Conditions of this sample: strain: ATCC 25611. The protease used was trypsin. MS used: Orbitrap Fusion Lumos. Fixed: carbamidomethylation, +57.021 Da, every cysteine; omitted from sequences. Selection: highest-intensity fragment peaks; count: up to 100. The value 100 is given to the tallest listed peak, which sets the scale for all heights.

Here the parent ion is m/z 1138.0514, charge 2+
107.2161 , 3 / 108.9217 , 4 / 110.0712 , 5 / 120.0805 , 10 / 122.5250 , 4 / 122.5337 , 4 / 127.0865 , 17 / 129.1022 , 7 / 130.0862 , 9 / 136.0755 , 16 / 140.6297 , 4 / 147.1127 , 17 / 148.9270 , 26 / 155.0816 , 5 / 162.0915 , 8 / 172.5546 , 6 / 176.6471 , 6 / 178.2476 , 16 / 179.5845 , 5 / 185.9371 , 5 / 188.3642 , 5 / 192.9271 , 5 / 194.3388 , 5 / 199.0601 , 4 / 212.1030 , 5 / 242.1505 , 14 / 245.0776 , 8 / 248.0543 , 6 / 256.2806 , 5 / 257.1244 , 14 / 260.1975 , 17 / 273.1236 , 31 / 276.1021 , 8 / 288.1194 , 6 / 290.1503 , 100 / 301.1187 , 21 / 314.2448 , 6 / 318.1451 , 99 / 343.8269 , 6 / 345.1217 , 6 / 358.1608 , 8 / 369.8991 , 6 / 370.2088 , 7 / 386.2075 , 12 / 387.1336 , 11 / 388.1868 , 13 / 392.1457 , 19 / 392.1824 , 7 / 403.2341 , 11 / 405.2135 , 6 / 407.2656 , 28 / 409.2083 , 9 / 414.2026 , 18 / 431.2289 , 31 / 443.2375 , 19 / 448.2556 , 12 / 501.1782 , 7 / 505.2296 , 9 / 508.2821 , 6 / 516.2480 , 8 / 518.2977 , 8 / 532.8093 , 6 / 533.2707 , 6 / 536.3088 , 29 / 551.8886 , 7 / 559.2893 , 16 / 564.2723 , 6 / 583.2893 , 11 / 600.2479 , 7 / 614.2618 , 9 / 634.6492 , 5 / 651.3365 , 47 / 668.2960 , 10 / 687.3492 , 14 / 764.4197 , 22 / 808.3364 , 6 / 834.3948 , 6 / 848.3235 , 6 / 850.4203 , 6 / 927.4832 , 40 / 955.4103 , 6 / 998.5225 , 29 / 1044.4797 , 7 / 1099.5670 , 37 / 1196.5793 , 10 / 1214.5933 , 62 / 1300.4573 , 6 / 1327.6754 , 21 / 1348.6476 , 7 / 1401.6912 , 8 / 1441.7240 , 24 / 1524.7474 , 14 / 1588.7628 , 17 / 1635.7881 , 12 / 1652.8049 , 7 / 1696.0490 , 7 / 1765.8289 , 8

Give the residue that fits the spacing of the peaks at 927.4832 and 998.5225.
Gap of 71.0393 observed, consistent with residue mass 71.0371 for alanine (A).

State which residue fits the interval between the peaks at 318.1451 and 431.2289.
gap=113.0838; residue=leucine or isoleucine (L/I); residue mass=113.0841

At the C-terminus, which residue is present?
That is lysine (K).

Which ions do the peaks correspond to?
290.15 -> a2+, 318.15 -> b2+, 1214.59 -> y10+, 651.34 -> y5+, 927.48 -> y7+, 1099.57 -> y9+, 431.23 -> b3+, 536.31 -> y4+, 998.52 -> y8+, 407.27 -> y3+, 1441.72 -> y12+, 764.42 -> y6+, 1327.68 -> y11+, 301.12 -> b2-NH3+, 392.15 -> int DEF, 414.20 -> b3-NH3+, 127.09 -> a1+, 147.11 -> y1+, 260.20 -> y2+, 1588.76 -> y13+, 559.29 -> b4+, 136.08 -> Y immonium, 687.35 -> b5+, 242.15 -> int LQ, 257.12 -> int QQ, 403.23 -> a3+, 120.08 -> F immonium, 1196.58 -> y10-H2O+, 130.09 -> y1-NH3+, 505.23 -> int IDEF, 518.30 -> y4-H2O+, 358.16 -> int IDE, 276.10 -> int QM(+15.99), 245.08 -> int DE, 1044.48 -> b8-NH3+, 370.21 -> int LQQ, 129.10 -> y1-H2O+, 392.18 -> int YID, 405.21 -> int YLQ, 533.27 -> int YLQQ, 288.12 -> int DTA, 155.08 -> b1+

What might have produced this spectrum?
(+26.02)-QYLQQM(+15.99)NIDTAYIDEFIK
Certainty: probable

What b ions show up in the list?
b1, b2, b3, b4 and b5.

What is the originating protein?
Peptidyl-prolyl cis-trans isomerase (CUC04_07050, A0A2G9IHC6), residues 50 to 67 (not unique: other genes encoding it, 11).